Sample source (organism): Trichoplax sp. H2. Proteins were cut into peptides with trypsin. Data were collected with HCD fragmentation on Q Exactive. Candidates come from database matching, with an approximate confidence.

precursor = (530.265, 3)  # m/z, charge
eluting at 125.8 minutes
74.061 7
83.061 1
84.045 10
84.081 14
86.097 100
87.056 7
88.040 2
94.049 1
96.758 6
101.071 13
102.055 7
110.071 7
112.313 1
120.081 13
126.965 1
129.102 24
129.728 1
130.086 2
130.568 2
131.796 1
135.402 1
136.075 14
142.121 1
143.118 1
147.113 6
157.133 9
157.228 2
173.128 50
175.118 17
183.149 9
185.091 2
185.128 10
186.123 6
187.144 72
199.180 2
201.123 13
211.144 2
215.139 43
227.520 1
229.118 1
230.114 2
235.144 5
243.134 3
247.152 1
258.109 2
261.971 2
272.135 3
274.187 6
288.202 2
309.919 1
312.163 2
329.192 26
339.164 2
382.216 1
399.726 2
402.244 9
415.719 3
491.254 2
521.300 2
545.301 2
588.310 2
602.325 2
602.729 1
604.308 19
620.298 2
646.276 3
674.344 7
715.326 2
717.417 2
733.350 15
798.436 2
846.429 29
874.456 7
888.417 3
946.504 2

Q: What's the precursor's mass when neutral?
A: 1587.773 Da = 3 × (m/z − 1.00728).

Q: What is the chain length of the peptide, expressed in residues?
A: Peptide length = 15 residues.

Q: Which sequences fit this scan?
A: SLTDGKVELSDDPGR [strong]

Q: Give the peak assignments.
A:
74.06 immonium T
84.05 immonium E-H2O
84.08 immonium K-NH3
86.10 immonium L/I
88.04 immonium D
102.06 immonium E
173.13 a(2)
175.12 y(1)
201.12 b(2)
312.16 y(3)-NH3
329.19 y(3)
415.72 b(8) 2+
602.33 b(6)
646.28 y(6)
888.42 y(8)

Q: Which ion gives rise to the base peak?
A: Ion immonium L/I is the peak at m/z 86.097: the immonium ion of leucine or isoleucine.

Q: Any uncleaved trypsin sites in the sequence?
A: 1, located after K6.

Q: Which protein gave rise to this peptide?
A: Pyroglutamyl-peptidase I (TRIADDRAFT_63763, B3RSD2, Trichoplax adhaerens), residues 132 to 146.